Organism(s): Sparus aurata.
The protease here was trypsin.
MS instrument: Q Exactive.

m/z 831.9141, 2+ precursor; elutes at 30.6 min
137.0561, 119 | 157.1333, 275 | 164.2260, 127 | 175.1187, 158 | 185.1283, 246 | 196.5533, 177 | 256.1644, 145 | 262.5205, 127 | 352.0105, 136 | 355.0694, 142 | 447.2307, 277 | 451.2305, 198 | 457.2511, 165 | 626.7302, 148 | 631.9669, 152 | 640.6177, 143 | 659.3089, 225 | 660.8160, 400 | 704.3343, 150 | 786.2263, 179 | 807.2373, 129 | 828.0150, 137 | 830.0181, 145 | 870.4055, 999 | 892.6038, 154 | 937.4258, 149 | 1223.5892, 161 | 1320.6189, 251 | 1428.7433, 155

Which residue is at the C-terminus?
Arginine (R).

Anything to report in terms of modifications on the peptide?
None.

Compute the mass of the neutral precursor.
(m/z − 1.00728) × 2 = 1661.814 Da.

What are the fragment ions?
  175.1187 y1
  447.2307 y4
  659.3089 y6
  870.4055 y8
  1320.6189 y13
  660.8160 y13^2
  704.3343 y14^2
  185.1283 b2
  256.1644 b3
  157.1333 a2
  451.2305 int. PGPAQ

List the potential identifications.
ALASPGPAQPNPDGSQR 99%

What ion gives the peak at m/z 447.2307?
Assignment for m/z 447.2307: y4, i.e. the last 4 residues (GSQR), charge 1+.